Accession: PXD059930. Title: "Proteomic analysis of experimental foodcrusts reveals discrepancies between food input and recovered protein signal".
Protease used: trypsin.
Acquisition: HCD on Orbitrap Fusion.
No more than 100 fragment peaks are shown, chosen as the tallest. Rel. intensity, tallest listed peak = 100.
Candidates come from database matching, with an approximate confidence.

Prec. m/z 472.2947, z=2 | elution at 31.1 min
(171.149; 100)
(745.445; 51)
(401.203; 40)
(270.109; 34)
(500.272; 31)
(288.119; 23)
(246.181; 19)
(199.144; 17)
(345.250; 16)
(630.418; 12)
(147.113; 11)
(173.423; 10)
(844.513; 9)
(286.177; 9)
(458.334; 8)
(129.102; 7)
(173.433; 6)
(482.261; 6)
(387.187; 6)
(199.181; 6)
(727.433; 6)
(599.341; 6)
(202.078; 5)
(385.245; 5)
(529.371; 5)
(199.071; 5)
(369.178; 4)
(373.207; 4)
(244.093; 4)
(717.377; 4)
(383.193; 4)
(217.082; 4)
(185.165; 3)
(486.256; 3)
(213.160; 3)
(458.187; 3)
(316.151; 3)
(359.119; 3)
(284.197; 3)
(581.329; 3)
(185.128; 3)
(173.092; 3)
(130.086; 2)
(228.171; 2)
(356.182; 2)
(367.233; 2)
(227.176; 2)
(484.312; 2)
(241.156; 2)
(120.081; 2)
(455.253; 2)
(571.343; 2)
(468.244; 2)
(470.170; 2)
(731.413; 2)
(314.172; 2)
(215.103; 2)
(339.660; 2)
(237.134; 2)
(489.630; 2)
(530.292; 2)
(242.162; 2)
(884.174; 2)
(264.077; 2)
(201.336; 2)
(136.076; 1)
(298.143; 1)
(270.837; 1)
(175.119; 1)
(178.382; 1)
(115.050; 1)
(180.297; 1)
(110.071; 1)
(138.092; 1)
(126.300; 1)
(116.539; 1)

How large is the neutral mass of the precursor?
Applying (m/z − 1.00728) × 2 yields 942.575 Da.

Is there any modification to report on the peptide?
No.

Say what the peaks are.
y_1-H2O = 129.102, y_1-NH3 = 130.086, y_1 = 147.113, a_2 = 171.149, internal TA = 173.092, internal AL = 185.128, internal LV-CO = 185.165, internal DT-H2O = 199.071, b_2 = 199.144, internal LV = 213.160, internal VD = 215.103, internal DT = 217.082, y_2-H2O = 228.171, y_2 = 246.181, internal DTA-H2O = 270.109, internal ALV = 284.197, a_3 = 286.177, internal DTA = 288.119, b_3 = 314.172, internal VDT = 316.151, y_3 = 345.250, internal TALV = 385.245, internal VDTA = 387.187, internal DTAL = 401.203, y_4 = 458.334, b_5-H2O = 468.244, b_5 = 486.256, y_5 = 529.371, a_6 = 571.343, b_6-H2O = 581.329, b_6 = 599.341, y_6 = 630.418, y_7-H2O = 727.433, y_7 = 745.445, y_8 = 844.513

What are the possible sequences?
VVDTALVVK [secure, 99%]

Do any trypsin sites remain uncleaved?
No missed sites.

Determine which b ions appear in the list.
b2, b3, b5 and b6.

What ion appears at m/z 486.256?
m/z 486.256 is assigned as b_5, that is, the first 5 residues (VVDTA), charge 1+.

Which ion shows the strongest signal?
The peak at m/z 171.149 is the ion a_2, which here means the first 2 residues (VV), charge 1+, minus CO.